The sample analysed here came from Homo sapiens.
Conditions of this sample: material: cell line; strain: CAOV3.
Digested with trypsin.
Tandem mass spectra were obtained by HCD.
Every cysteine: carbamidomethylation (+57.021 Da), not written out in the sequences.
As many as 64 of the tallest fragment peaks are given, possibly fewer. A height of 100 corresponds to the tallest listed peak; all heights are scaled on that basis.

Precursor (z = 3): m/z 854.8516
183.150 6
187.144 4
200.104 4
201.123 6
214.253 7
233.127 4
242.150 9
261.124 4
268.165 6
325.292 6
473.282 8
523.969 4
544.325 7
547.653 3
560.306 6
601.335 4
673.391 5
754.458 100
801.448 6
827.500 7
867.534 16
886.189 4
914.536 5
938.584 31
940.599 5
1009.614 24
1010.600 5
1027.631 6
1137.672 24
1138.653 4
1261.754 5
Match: ISPYVLQLLLATLQAALPLAGLAGR
Confidence: 0.99
Could also be: nothing close
Mods: none | Molecular formula: C120H204N30O31 | Mass error: +0.8 ppm | Matched intensity: 82% | Bonds covered: 13 of 24 | Observed mass: 2561.533 Da
Assignments:
y5	473.282
y6 +A	544.325
y8 +PL	754.458
y9 +L	867.534
y10 +A	938.584
y11 +A	1009.614
y12 +Q	1137.672
b2 +IS	201.123
b5 +PYV	560.306
b6 +L	673.391
b7 +Q	801.448
b8 +L	914.536
b9 +L	1027.631
b9-NH3	1010.600
internal-QA	200.104
internal-PY-CO	233.127
internal-LQ	242.150
internal-PY	261.124
internal-PYVLQ	601.335